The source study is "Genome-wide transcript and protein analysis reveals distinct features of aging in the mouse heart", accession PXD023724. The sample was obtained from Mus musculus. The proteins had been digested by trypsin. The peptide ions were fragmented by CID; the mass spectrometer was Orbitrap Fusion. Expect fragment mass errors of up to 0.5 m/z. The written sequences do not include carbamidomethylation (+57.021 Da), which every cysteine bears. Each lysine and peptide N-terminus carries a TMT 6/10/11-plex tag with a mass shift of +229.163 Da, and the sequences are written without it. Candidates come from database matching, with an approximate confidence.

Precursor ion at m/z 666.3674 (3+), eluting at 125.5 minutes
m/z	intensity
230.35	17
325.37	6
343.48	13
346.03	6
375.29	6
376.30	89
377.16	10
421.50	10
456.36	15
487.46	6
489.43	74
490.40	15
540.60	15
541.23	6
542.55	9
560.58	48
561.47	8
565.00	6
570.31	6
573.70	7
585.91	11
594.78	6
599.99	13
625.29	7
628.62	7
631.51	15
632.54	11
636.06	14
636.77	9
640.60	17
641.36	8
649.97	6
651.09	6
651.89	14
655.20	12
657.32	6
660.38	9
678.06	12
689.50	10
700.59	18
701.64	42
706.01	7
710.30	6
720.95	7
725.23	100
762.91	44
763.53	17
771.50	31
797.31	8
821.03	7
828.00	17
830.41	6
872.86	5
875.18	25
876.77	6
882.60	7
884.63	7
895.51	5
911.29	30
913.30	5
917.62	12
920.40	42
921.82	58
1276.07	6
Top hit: no peptide assigned